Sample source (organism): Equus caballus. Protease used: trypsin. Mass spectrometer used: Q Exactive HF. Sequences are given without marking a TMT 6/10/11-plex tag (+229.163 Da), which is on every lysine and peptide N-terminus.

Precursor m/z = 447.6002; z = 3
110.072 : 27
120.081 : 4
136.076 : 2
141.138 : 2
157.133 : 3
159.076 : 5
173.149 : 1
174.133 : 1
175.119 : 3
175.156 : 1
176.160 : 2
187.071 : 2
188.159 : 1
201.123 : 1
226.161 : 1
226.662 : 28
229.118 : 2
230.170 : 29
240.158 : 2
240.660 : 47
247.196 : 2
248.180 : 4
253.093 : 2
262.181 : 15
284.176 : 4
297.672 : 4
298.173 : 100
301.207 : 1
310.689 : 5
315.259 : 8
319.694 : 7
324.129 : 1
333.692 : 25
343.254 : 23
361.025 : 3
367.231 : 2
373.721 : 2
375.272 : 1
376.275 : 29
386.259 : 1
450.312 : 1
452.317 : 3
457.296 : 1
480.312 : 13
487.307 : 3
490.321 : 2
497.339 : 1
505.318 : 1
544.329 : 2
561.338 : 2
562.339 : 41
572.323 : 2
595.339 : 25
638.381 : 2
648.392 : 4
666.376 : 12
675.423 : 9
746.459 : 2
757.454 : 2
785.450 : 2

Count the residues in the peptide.
Its length is 8 residues.

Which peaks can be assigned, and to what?
376.28 = y1 | 562.34 = y3 | 675.42 = y4 | 746.46 = y5 | 343.25 = b1 | 480.31 = b2 | 240.66 = b2^2 | 595.34 = b3 | 298.17 = b3^2 | 666.38 = b4 | 333.69 = b4^2 | 544.33 = y3-H2O | 315.26 = a1 | 452.32 = a2 | 638.38 = a4 | 159.08 = internal-DA-CO | 187.07 = internal-DA | 201.12 = internal-LD-CO | 229.12 = internal-LD | 253.09 = internal-HD | 324.13 = internal-HDA | 110.07 = imm H | 230.17 = cleaved tag

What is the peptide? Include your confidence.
{"LHDALDAK": 0.99}

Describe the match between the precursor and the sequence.
Taking 447.6028 as the calculated m/z, the error equals -5.8 ppm.

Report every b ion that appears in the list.
b1, b2, b3 and b4.